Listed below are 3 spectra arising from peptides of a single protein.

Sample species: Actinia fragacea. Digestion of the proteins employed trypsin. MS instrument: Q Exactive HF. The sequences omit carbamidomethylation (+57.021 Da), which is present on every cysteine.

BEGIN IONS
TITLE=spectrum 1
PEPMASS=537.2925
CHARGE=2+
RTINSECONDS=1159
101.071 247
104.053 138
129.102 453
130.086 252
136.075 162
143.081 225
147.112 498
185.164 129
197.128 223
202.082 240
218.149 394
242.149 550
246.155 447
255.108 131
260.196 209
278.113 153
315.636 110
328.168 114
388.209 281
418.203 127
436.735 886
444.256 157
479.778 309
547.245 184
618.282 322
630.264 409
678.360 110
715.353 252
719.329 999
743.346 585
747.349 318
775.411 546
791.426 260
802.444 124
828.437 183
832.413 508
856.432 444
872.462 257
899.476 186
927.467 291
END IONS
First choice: DRPTCILAK 99%
Identified fragments: 129.102 (y1-H2O); 130.086 (y1-NH3); 147.112 (y1); 218.149 (y2); 255.108 (b2-NH3); 315.636 (b5++); 479.778 (y8++); 630.264 (b5); 715.353 (a6); 743.346 (b6); 802.444 (y7); 828.437 (a7); 856.432 (b7); 899.476 (a8); 927.467 (b8)

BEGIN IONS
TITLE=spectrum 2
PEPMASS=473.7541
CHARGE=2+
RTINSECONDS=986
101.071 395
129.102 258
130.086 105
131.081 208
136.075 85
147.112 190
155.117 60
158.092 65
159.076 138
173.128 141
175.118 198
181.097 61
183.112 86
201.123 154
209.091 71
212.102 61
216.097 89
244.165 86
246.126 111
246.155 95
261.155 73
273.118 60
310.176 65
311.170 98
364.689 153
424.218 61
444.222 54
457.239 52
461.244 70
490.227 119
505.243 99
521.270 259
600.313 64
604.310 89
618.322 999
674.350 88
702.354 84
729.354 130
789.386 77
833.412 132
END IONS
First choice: LSQPPNYK 99%
Identified fragments: 101.071 (imm Q); 129.102 (y1-H2O); 130.086 (y1-NH3); 136.075 (imm Y); 147.112 (y1); 173.128 (a2); 183.112 (b2-H2O); 201.123 (b2); 212.102 (int(PN)); 216.097 (int(SQ)); 310.176 (y2); 311.170 (b3-H2O); 424.218 (y3); 521.270 (y4); 618.322 (y5); 729.354 (y6-NH3); 833.412 (y7)

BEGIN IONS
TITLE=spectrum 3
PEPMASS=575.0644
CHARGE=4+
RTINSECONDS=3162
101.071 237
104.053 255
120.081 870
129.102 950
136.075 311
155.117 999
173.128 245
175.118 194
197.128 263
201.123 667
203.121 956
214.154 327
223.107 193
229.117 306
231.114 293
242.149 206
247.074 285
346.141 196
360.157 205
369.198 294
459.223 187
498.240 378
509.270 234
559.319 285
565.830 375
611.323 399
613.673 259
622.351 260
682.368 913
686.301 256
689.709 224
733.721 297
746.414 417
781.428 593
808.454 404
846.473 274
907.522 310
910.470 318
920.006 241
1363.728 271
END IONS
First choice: VMDLFTVKPIDKEGLIEHGR 99%
Identified fragments: 104.053 (imm M); 120.081 (imm F); 173.128 (int(TV-CO)); 175.118 (y1); 201.123 (int(TV)); 203.121 (a2); 229.117 (int(DL)); 231.114 (b2); 247.074 (int(MD)); 346.141 (b3); 360.157 (int(MDL)); 369.198 (y3); 459.223 (b4); 498.240 (y4); 611.323 (y5); 613.673 (y16+++); 682.368 (y12++); 689.709 (y18+++); 746.414 (y13++); 781.428 (y7); 846.473 (y15++); 910.470 (y8); 920.006 (y16++); 1363.728 (y12)

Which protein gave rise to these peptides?
transketolase (LOC116305455, A0A6P8IW28, Actinia tenebrosa).

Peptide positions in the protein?
DRPTCILAK (237-245), LSQPPNYK (307-314), VMDLFTVKPIDKEGLIEHGR (535-554).

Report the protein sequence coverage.
Together they cover 37 out of 625 residues (6%).